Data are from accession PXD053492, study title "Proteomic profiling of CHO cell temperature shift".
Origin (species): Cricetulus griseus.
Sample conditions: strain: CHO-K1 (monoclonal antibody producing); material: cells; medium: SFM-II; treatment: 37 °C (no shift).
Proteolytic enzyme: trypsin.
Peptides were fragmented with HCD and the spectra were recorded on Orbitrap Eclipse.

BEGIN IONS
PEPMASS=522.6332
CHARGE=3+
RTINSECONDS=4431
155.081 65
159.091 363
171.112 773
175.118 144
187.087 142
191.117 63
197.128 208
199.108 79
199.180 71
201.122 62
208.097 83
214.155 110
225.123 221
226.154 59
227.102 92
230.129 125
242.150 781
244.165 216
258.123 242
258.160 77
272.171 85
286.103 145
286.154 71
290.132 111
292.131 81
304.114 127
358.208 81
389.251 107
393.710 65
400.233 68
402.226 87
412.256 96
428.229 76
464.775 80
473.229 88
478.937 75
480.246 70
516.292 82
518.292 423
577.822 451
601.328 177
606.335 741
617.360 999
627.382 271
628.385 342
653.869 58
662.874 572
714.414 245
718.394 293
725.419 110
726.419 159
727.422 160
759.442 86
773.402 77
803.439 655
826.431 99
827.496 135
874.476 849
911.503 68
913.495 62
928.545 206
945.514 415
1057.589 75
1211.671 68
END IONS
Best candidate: LQLGPETLLKDNPK
How sure: confident, 99%
Modifications: none
Chemical formula: C70H120N18O22
Mass error: -3.0 ppm
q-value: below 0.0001
Observed mass: 1564.878 Da
Order not fixed by the main ion series: L1-Q2, P13-K14
What each peak is: 242.150 b(2), 606.335 y(11)++, 662.874 y(12)++, 577.822 y(10)++, 718.394 y(13)-NH3++, 714.414 y(6), 225.123 b(2)-NH3, 244.165 y(2), 928.545 y(8), 601.328 y(5), 827.496 y(7), 214.155 a(2), 412.256 b(4), 473.229 y(4), 358.208 y(3), 464.775 y(8)++, 1057.589 y(9), 1211.671 y(11), 226.154 y(2)-H2O, 653.869 y(12)-H2O++
Probably mixed in: VAAWVETLR/2 at m/z 522.79, with 171.112 b(2), 175.118 y(1), 389.251 y(3), 428.229 b(4), 518.292 y(4), 617.360 y(5), 803.439 y(6), 874.476 y(7), 945.514 y(8)